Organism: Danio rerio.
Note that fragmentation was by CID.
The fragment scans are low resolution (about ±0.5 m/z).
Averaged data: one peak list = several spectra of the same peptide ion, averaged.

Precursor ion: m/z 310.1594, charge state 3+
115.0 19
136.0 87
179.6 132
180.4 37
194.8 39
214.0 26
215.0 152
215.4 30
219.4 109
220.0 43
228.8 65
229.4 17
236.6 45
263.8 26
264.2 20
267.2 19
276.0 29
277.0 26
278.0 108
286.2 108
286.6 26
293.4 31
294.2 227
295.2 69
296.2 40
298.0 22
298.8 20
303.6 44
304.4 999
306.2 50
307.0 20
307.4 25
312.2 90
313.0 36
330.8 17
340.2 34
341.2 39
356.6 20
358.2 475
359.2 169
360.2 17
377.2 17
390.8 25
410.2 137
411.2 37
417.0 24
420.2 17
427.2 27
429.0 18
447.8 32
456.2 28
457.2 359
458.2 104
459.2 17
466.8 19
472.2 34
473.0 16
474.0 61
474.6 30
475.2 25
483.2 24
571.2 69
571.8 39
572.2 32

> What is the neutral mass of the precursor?
By the relation M = (m/z − 1.00728) × 3, M is 927.456 Da.

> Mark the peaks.
y3 (358.2), y3(2+) (179.6), y4 (472.2), y4(2+) (236.6), b3 (294.2), b4 (457.2), b5 (571.2), b5(2+) (286.2), y3-18 (340.2), y3-17 (341.2), p-18(3+) (304.4), Imm-Y (136.0), y3 13C (359.2), b4 13C (458.2)

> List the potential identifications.
HGVYNPNK, probability 0.90

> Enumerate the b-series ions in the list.
b3, b4 and b5.

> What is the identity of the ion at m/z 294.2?
Peak at m/z 294.2, assigned b3: the first 3 residues (HGV), charge 1+.

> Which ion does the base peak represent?
m/z: 304.4 | Ion: p-18(3+) | Description: the whole peptide after loss of water